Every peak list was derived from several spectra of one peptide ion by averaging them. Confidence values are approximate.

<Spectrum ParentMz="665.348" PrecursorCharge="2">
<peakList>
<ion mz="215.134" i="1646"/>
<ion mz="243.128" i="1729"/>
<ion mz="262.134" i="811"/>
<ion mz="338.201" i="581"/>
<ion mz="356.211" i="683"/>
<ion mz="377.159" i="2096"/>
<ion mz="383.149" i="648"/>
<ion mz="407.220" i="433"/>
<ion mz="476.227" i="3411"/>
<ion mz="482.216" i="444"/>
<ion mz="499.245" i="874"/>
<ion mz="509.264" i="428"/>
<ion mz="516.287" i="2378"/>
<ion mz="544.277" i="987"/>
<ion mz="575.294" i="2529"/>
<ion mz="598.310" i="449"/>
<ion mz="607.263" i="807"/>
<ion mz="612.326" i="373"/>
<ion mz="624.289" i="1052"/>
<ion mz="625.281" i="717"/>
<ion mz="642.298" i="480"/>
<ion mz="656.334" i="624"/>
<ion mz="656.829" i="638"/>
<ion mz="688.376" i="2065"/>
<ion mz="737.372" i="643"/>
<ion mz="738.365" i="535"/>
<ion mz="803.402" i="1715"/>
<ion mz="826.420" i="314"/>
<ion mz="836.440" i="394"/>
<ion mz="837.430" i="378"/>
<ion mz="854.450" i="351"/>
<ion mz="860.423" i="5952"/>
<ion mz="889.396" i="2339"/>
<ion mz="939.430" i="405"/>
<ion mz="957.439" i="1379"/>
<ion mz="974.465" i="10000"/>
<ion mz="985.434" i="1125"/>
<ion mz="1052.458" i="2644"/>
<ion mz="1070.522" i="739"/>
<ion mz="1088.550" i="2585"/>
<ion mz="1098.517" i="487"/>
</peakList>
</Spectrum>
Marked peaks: 262.134 is y2 +DK, 377.159 is y3 +D, 476.227 is y4 +V, 575.294 is y5 +V, 688.376 is y6 +L, 803.402 is y7 +D, 860.423 is y8 +G, 974.465 is y9 +N, 544.277 is y10^2+ +I, 243.128 is b2 +EL, 356.211 is b3 +I, 642.298 is b6 +NGD, 854.450 is b8 +LV, 957.439 is y9-NH3, 1070.522 is y10-NH3, 338.201 is b3-H2O, 509.264 is b5-H2O, 624.289 is b6-H2O, 737.372 is b7-H2O, 836.440 is b8-H2O, 837.430 is b8-NH3, 215.134 is a2, 656.334 is parent-H2O^2+, 656.829 is parent-NH3^2+, 625.281 is b6-H2O 13C, 738.365 is b7-H2O 13C
Proposed peptide: ELINGDLVVDDK
Chance of being right: 0.99
Mods: none
Share of listed intensity explained: 72%

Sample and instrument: Organism of origin: Zea mays. Tandem mass spectra were obtained by CID.